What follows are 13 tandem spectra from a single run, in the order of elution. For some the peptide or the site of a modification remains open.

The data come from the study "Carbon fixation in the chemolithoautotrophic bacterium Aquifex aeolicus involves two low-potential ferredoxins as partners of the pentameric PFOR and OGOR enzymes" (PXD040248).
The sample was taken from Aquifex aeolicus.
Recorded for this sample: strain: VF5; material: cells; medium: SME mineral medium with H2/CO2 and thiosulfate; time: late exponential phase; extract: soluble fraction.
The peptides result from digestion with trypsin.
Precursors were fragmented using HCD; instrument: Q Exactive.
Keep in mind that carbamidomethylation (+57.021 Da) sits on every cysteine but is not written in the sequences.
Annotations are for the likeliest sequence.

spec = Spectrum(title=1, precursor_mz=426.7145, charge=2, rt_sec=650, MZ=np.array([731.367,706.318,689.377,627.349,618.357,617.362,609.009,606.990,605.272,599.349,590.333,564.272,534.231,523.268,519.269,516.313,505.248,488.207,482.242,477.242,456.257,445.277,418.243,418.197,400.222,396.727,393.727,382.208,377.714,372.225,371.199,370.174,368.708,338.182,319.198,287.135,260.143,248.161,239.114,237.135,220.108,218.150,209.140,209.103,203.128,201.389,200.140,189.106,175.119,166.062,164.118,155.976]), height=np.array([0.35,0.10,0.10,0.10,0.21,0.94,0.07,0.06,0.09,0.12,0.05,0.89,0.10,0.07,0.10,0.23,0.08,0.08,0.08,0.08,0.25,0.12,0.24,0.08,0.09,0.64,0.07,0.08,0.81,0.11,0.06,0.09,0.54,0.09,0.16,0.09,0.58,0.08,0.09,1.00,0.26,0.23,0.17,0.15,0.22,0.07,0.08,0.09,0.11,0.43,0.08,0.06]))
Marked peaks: nothing assigned
Sequence: no reliable match
Precursor neutral mass: 851.414 Da

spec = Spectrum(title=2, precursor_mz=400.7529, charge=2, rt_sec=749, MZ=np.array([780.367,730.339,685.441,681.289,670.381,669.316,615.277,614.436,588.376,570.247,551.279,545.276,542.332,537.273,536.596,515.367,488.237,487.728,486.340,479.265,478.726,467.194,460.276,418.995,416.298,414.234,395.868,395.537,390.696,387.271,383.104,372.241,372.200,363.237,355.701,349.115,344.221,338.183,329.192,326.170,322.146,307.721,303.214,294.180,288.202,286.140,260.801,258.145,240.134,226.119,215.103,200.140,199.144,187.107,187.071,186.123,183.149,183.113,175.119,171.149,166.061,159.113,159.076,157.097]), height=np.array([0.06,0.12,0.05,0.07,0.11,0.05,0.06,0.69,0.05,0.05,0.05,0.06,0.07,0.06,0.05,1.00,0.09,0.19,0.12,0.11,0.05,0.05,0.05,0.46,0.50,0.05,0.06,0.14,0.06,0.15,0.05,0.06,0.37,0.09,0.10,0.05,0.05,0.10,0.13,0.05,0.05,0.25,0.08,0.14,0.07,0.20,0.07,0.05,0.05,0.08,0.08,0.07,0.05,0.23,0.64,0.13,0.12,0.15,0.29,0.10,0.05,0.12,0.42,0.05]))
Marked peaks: 303.214 y2 +RK, 416.298 y3 +I, 515.367 y4 +V, 614.436 y5 +V, 307.721 y5^2, 372.241 y6^2 +E, 187.071 b2 +GE, 286.140 b3 +V, 363.237 y6-H2O^2, 159.076 a2, 258.145 a3, 171.149 int VV-CO, 199.144 int VV
Sequence: GEVVIRK 75%; or other 25%
Precursor neutral mass: 799.491 Da

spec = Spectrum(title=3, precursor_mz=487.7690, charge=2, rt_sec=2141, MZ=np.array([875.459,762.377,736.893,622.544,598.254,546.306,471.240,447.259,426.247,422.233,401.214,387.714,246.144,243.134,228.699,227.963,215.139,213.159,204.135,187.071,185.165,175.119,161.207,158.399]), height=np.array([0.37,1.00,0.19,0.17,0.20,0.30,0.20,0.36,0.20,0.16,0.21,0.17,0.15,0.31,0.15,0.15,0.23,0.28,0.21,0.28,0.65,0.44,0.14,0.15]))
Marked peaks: 447.259 y4, 762.377 y6 +WE, 875.459 y7 +L, 213.159 b2 +VL, 185.165 a2
Sequence: VLWEDGKK 60%; or other 40%
Precursor neutral mass: 973.523 Da

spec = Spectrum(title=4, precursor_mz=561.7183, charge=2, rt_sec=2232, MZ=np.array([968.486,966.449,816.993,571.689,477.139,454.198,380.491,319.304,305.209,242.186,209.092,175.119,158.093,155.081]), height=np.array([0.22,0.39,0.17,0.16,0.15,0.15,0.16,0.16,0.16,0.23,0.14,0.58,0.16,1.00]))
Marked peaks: nothing assigned
Sequence: none found
Precursor neutral mass: 1121.422 Da

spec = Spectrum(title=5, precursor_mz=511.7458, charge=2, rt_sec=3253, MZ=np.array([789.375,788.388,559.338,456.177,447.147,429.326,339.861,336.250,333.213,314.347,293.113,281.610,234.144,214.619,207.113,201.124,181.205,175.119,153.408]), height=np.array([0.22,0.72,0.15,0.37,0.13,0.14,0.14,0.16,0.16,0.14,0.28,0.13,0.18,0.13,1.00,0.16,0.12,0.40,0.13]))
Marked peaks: 234.144 y2 +SK, 333.213 y3 +V, 788.388 y6 +YEY, 207.113 a2, 293.113 int YE, 456.177 int YYE
Sequence: AYYEYVSK 60%; or other 40%
Precursor neutral mass: 1021.477 Da

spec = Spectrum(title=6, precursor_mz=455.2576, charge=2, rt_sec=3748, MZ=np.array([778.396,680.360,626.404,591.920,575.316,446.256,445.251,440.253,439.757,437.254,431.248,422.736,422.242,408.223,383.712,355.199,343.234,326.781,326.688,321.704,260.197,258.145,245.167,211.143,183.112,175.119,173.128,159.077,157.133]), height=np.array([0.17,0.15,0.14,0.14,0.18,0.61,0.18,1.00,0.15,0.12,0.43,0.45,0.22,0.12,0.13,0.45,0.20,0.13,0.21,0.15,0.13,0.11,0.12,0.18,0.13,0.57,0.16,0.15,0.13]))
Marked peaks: nothing assigned
Sequence: no reliable match
Precursor neutral mass: 908.501 Da

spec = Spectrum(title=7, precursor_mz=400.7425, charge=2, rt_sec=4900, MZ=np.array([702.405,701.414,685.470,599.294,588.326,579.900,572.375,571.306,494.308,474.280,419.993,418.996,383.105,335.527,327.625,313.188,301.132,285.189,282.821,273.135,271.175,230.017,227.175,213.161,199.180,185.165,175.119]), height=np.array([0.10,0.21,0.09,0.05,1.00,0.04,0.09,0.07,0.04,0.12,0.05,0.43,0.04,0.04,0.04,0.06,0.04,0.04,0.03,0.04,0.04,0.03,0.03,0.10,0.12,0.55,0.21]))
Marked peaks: nothing assigned
Sequence: no confident match
Precursor neutral mass: 799.470 Da

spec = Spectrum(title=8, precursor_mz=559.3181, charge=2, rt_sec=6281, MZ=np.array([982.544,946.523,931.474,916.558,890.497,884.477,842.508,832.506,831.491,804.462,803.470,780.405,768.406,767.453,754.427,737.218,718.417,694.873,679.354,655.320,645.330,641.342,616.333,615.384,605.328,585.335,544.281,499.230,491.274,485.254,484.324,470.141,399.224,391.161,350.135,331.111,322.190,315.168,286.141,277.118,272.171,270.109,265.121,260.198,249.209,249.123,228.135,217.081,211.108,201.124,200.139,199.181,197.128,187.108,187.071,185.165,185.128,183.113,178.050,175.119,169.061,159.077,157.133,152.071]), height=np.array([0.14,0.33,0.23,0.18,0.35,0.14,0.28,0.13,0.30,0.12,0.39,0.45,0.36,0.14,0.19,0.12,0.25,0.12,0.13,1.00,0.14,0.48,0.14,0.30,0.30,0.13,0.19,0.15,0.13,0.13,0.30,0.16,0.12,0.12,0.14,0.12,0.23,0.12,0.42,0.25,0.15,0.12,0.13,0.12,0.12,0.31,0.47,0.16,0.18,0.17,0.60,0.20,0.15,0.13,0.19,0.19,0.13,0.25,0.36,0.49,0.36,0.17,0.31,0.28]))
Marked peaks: nothing assigned
Sequence: no reliable match
Precursor neutral mass: 1116.622 Da

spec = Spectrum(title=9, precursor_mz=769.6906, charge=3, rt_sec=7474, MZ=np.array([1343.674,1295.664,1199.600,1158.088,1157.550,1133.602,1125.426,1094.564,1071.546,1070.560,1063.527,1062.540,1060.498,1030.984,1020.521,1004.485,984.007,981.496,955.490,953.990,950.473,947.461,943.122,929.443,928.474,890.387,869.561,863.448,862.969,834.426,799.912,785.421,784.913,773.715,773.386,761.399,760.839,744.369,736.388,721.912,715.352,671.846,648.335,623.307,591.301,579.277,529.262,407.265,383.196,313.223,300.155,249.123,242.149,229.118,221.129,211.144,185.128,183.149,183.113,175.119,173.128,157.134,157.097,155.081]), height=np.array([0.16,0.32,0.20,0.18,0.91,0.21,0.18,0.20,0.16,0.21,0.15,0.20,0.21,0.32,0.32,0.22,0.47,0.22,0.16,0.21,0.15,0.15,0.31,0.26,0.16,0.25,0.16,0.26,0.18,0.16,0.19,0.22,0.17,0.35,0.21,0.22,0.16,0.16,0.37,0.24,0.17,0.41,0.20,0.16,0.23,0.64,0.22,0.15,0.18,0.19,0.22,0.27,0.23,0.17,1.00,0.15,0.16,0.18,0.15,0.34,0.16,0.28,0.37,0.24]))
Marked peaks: nothing assigned
Sequence: no reliable match
Precursor neutral mass: 2306.050 Da

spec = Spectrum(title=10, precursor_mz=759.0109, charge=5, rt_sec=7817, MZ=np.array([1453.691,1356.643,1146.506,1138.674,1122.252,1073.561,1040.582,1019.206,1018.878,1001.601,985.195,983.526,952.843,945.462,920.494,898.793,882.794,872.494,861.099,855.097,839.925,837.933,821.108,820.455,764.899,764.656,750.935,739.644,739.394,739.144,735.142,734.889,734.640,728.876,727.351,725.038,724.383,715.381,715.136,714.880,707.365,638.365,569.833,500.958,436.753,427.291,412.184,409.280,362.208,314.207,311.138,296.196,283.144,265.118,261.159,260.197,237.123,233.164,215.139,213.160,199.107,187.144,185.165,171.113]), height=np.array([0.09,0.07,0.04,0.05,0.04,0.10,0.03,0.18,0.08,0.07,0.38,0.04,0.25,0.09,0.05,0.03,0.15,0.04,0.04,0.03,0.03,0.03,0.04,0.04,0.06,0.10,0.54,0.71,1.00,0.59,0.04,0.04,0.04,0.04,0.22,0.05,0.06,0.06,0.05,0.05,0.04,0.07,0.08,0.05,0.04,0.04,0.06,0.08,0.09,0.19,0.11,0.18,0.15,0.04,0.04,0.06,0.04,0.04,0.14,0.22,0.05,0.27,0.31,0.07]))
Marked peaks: 260.197 y2 +IK, 187.144 y3^2 +I, 1001.601 y10, 1138.674 y11 +H, 569.833 y11^2, 638.365 y12^2 +H, 750.935 y14^2 +PK, 500.958 y14^3, 882.794 y24^3, 920.494 y25^3 +I, 952.843 y26^3 +P, 985.195 y27^3 +P, 1018.878 y28^3 +T, 1122.252 y30^3 +FY, 213.160 b2 +LV, 314.207 b3 +T, 427.291 b4 +I, 296.196 b3-H2O, 409.280 b4-H2O, 820.455 b7-H2O, 185.165 a2, 362.208 int TIF, 412.184 int FYT, 1019.206 y28^3 isotope
Sequence: LVTIFYTPPIGEFVDRTPEDPKHHGSAVVNTIIK 90%
Precursor mass error: +2.3 ppm
Intensity explained: 43%
From protein: Metallophosphoesterase TT1561-like domain-containing protein (aq_1956, O67769)
Residues: 176-209
Precursor neutral mass: 3790.018 Da
Residues whose order the peaks leave open: L1-V2, F5-Y6, G11-D20, P21-K22, G25-T31, I33-K34

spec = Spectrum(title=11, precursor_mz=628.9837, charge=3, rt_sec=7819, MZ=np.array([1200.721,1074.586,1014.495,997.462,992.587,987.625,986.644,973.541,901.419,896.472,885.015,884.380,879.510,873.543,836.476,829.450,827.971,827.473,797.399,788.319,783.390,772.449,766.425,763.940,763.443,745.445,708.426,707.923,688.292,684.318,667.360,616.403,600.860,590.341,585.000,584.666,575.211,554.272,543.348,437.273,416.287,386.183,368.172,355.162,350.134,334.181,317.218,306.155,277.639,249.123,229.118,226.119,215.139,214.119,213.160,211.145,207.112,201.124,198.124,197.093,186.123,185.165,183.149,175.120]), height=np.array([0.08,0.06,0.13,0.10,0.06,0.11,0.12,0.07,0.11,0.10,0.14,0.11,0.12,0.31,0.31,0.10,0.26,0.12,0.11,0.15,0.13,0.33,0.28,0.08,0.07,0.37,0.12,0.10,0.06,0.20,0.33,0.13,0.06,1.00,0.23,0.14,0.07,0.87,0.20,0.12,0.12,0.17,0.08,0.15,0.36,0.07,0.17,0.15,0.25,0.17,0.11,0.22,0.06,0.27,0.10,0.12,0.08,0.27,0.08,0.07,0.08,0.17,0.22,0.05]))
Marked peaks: nothing assigned
Sequence: unassigned
Precursor neutral mass: 1883.929 Da
Some peaks fit a peptide that may have been co-isolated: LPQETLDVLKESIVGIK [z=3] - 211.145 b2, 317.218 y3, 416.287 y4, 616.403 y6, 745.445 y7, 797.399 b7, 873.543 y8, 896.472 b8, 1200.721 y11

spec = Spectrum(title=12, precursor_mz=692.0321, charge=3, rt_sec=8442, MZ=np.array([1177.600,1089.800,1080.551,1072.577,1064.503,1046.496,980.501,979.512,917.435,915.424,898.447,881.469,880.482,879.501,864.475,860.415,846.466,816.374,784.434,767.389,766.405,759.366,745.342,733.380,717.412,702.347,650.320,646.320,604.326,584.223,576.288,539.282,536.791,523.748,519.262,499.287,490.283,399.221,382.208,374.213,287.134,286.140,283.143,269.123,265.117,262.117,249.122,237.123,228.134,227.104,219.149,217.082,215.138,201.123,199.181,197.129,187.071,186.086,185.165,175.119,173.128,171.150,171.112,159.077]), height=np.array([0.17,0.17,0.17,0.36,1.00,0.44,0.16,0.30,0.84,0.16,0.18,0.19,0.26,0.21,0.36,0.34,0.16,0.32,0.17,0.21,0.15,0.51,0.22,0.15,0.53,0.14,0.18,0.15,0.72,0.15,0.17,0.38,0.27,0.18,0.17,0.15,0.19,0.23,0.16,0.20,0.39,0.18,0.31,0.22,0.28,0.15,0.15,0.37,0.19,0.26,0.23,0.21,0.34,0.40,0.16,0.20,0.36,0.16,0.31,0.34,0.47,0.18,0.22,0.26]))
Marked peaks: 539.282 y5, 702.347 y6 +Y, 759.366 y7 +G, 860.415 y8 +T, 917.435 y9 +G, 1064.503 y10 +F, 1177.600 y11 +I, 186.086 b2 +AN, 287.134 b3 +T, 499.287 b5 +IV, 1046.496 y10-H2O, 523.748 y10-H2O^2, 269.123 b3-H2O, 382.208 b4-H2O, 766.405 b8-H2O, 767.389 b8-NH3, 879.501 b9-H2O, 880.482 b9-NH3, 286.140 int VGE, 399.221 int VGEL
Sequence: ANTIVVGELIFGTGYFSTGK 99%
Precursor mass error: -1.8 ppm
Intensity explained: 36%
From protein: CRISPR type III-associated protein domain-containing protein (aq_380, O66701)
Residues: 2-21
Precursor neutral mass: 2073.074 Da
Residues whose order the peaks leave open: A1-N2, I4-V5, V6-L9, F16-K20

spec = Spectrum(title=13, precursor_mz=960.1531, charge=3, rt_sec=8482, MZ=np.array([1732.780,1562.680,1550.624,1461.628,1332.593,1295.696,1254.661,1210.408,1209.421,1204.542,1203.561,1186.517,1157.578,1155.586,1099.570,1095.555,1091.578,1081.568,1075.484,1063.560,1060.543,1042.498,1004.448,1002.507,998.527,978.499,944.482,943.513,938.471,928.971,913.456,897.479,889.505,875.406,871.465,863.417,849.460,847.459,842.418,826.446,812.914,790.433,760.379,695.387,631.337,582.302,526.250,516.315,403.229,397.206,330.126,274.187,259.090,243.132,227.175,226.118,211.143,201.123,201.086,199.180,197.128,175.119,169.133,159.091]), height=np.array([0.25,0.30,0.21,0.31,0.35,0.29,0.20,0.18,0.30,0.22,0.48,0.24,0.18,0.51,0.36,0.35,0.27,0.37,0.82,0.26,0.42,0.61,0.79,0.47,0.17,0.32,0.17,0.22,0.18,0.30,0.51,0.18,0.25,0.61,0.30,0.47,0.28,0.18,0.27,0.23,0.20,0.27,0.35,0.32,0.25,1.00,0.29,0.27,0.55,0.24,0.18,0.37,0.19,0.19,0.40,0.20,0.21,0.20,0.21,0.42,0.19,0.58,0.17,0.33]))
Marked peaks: nothing assigned
Sequence: unknown
Precursor neutral mass: 2877.437 Da